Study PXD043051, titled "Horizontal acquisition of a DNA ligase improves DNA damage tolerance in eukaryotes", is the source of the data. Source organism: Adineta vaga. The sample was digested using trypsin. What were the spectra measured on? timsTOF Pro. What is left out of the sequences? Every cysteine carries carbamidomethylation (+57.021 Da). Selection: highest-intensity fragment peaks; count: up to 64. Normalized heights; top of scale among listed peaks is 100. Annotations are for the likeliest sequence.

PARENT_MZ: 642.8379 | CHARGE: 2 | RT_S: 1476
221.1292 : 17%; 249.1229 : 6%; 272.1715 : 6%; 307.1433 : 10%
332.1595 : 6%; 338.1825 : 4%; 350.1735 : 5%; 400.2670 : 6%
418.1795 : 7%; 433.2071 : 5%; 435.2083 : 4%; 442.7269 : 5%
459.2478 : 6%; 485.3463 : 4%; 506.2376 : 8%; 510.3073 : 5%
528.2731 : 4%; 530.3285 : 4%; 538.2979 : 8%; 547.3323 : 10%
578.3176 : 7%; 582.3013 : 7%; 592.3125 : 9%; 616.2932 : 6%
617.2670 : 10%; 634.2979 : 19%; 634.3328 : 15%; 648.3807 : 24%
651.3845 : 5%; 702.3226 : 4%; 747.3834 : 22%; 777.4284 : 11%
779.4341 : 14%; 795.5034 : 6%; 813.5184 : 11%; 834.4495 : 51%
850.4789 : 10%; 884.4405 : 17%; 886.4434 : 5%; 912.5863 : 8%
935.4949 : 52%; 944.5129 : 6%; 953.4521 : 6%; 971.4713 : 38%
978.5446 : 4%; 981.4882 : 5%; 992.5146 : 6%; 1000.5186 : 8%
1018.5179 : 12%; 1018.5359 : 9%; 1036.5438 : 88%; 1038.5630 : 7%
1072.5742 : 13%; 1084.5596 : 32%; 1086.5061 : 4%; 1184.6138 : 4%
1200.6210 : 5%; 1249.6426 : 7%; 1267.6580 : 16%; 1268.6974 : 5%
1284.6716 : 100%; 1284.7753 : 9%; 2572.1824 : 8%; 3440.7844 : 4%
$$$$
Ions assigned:
272.1715 y2 +PR
400.2670 y3 +K
547.3323 y4 +F
648.3807 y5 +T
777.4284 y6 +E
935.4949 y8 +SA
1036.5438 y9 +T
592.3125 y10²⁺ +F
249.1229 b2 +TF
350.1735 b3 +T
459.2478 y8-H2O²⁺
1018.5359 y9-H2O
332.1595 b3-H2O
221.1292 a2
Proposed sequence: TFTSAETFKPR - confident, 99%
PTMs: none | Molecular formula: C58H89N15O18 | Theoretical neutral mass: 1283.6510 Da | Mass error: +8.0 ppm | Share of listed intensity explained: 30% | Backbone bonds with an ion: 8 of 10 | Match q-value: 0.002